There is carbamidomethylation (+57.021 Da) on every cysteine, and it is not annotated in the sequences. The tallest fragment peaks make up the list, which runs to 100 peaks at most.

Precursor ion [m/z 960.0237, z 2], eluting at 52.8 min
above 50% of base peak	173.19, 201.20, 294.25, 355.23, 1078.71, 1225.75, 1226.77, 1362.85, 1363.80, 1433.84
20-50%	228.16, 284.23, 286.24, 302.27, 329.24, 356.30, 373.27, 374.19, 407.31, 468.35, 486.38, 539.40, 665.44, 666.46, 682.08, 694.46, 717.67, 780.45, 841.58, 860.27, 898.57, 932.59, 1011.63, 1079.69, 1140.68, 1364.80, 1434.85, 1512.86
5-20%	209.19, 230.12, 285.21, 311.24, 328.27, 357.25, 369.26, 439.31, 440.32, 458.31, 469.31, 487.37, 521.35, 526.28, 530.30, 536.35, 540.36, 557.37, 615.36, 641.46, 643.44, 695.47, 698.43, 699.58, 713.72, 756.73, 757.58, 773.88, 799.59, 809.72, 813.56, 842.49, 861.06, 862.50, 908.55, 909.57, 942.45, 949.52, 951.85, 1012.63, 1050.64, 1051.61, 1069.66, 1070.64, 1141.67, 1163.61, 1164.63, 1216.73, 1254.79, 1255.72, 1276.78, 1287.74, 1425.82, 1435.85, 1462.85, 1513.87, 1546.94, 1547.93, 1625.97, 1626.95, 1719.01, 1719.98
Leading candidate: TVTALAHFGLKDEELFK (0.99)
Mods: none
Calculated monoisotopic mass: 1918.0200 Da
Precursor error: +6.7 ppm
Share of listed intensity explained: 68%
Bond coverage: 14 of 16
Protein: RNA-editing substrate-binding complex 6 protein domain-containing protein (Tb05.26K5.120, Q57ZX7)
Location: 375-391
Protein's organism: Trypanosoma brucei
Measured neutral mass: 1918.033 Da
Fragment ions:
y2 294.25
y3 407.31
y4 536.35
y5 665.44
y6 780.45
y7 908.55
y9 1078.71
y10 1225.75
y11 1362.85
y11++ 682.08
y12 1433.84
y12++ 717.67
y13 1546.94
y14++ 809.72
y15 1719.01
y15++ 860.27
b2 201.20
b3 302.27
b4 373.27
b5 486.38
b6 557.37
b7 694.46
b8 841.58
b9 898.57
b10 1011.63
b12 1254.79
b14 1512.86
b15 1625.97
b3-H2O 284.23
b4-H2O 355.23
b5-H2O 468.35
b6-H2O 539.40
a2 173.19
a5 458.31
a7 666.46
a8 or b15++ 813.56
b4-H2O 13C 356.30
b6-H2O 13C 540.36
b7 13C 695.47
b8 13C 842.49
b10 13C 1012.63
y9 13C 1079.69
y10 13C 1226.77
b12 13C 1255.72
y11 13C 1363.80
y12 13C 1434.85
b14 13C 1513.87
y13 13C 1547.93
b15 13C 1626.95
y15 13C 1719.98

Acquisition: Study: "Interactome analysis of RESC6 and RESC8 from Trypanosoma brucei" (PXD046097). The sample derives from Trypanosoma brucei. The study asks how the organizer protein RESC14 shapes protein interactions within the RNA editing substrate binding complex in Trypanosoma brucei mitochondria. RESC6 and RESC8 were TurboID-tagged in a RESC14 RNAi background, biotinylated mitochondrial proteins were pulled down with streptavidin, and the parental 29-13 cells served as the negative control. Experimental condition: strain: procyclic form 29-13; material: mitochondrial extract; extract: streptavidin pulldown of biotinylated proteins; genotype: RESC6-TurboID, RESC14 RNAi. Protein digestion was performed with trypsin. For these measurements the instrument was Orbitrap Fusion Lumos and fragmentation was done by HCD. Expect fragment mass errors of up to 0.5 m/z.